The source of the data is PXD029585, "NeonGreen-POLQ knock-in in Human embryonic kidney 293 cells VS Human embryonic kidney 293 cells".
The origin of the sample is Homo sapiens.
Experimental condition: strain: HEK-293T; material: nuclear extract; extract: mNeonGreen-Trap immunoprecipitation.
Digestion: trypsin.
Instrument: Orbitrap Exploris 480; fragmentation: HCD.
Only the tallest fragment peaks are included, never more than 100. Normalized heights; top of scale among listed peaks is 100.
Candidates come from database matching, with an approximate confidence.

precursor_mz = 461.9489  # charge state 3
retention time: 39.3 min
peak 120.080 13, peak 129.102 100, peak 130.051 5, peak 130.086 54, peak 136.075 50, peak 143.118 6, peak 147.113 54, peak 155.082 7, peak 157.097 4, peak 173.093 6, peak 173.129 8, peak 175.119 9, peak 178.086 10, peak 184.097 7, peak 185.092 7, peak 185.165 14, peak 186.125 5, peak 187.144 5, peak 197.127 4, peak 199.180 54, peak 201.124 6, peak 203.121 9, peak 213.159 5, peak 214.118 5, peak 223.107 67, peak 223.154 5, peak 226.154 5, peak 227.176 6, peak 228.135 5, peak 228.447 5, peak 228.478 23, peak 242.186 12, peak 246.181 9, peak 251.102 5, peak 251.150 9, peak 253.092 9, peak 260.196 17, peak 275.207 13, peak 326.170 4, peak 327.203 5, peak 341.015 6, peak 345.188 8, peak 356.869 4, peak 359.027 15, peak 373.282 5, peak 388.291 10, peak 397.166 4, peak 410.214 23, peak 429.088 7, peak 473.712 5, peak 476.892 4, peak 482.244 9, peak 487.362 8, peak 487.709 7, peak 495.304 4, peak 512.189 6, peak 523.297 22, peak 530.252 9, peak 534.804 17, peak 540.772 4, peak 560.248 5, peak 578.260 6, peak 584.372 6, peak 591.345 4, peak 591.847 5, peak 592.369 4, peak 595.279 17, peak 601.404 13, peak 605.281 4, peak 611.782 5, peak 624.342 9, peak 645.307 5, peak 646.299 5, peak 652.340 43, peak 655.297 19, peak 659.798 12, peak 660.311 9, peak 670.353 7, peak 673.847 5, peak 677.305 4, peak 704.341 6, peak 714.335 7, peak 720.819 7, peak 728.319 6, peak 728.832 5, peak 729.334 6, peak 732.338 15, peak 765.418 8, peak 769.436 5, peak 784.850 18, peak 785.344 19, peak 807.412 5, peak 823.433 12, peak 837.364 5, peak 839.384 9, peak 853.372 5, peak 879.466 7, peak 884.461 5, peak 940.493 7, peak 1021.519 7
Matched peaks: 147.113 is y1, 275.207 is y2, 388.291 is y3, 487.362 is y4, 601.404 is y5, 670.353 is b6, 129.102 is y1-H2O, 130.086 is y1-NH3, 584.372 is y5-NH3, 410.214 is b4-H2O, 523.297 is b5-H2O, 652.340 is b6-H2O, 765.418 is b7-H2O, 879.466 is b8-H2O, 173.093 is a2, 327.203 is internal INV
Rank 1: EAARLEINVLKK
ID confidence: 0.99
Other contenders: none found
Modifications: none | Calculated mass: 1382.8245 Da | Explained intensity: 32% | Backbone bonds with an ion: 6 of 11 | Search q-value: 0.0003 | Protein match: Dual specificity protein kinase CLK3 (CLK3, P49761) | Taxon: Homo sapiens | Neutral mass: 1382.825 Da